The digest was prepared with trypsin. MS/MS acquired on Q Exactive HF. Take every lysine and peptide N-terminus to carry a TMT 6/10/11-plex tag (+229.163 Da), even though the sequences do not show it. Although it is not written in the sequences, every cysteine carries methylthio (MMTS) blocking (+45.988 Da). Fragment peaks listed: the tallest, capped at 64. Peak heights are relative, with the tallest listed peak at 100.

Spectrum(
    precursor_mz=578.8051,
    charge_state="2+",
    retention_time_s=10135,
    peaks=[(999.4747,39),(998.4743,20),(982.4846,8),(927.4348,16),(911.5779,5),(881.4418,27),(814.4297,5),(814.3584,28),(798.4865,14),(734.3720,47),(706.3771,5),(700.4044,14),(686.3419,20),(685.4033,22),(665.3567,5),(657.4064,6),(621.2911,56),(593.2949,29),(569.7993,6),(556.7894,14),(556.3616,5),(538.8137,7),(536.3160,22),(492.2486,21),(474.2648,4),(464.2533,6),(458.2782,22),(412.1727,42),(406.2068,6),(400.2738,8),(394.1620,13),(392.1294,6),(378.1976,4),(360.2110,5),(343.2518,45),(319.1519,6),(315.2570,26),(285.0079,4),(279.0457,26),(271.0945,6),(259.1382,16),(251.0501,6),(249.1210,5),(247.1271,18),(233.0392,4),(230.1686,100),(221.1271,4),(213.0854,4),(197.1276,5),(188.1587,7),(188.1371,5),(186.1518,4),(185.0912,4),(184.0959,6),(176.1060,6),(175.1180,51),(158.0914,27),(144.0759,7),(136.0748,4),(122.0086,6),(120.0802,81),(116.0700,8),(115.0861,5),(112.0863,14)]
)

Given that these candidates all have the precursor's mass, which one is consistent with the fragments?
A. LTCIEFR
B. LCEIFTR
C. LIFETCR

LCEIFTR, candidate B.

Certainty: 0.99
Ion assignments: intact tag = 230.1686 | F immonium = 120.0802 | b3 = 621.2911 | y1 = 175.1180 | b4 = 734.3720 | b1 = 343.2518 | a3 = 593.2949 | y6 = 814.3584 | b5 = 881.4418 | y1-NH3 = 158.0914 | int CE = 279.0457 | a1 = 315.2570 | y4 = 536.3160 | b2 = 492.2486 | y2-NH3 = 259.1382 | R-NH3 immonium = 112.0863 | b6 = 982.4846 | y3-NH3 = 406.2068 | int CE-CO = 251.0501 | precursor-H2O++ = 569.7993 | a2 = 464.2533 | int CEI = 392.1294 | int FT = 249.1210 | a4 = 706.3771 | y5 = 665.3567 | int FT-CO = 221.1271